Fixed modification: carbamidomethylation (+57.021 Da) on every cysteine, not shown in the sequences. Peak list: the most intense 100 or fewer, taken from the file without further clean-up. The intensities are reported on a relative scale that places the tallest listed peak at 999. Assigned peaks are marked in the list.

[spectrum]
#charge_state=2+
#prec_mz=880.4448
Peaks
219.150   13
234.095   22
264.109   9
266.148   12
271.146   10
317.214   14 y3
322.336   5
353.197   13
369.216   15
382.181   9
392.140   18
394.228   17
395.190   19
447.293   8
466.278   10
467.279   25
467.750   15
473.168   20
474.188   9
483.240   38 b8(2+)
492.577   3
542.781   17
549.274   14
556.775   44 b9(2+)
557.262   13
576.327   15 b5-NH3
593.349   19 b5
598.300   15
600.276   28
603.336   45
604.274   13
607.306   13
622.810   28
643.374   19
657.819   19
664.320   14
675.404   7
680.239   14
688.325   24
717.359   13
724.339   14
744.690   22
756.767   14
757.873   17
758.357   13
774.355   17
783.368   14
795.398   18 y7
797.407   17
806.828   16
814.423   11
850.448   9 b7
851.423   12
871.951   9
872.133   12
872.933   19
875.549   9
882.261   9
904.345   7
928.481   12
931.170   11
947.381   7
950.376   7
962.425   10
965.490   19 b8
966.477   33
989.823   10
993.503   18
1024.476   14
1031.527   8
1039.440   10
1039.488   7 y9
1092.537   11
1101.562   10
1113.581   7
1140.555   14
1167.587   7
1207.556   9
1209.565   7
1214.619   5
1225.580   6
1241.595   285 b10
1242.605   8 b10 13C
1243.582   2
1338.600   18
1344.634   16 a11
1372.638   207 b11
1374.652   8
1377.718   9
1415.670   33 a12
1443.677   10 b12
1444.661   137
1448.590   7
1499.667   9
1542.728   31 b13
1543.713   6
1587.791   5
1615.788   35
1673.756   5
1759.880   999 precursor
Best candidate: RVHVTQEDFEMAVAK 99%
Modifications: none | Formula: C76H122N22O24S | Monoisotopic mass: 1758.8723 Da | Explained intensity: 59% | Bond coverage: 9 of 14 | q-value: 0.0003 | Protein match: 26S proteasome regulatory subunit 8 (Psmc5, P62196) | Position in protein: 375-389 | Organism: Mus musculus | Neutral mass: 1758.875 Da | Residues whose order the peaks leave open: R1-T5, A14-K15

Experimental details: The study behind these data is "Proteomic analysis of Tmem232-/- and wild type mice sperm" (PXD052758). The biological source of the sample is Mus musculus. Conditions of this sample: material: sperm from caudal epididymis; time: 8 weeks old; multiplexed genotypes: Tmem232 knockout and wild type. Proteolysis was carried out with trypsin. These spectra were measured on timsTOF Pro. Peaks come from MaxQuant's processed lists, in which most multiply charged fragments are given as 1+.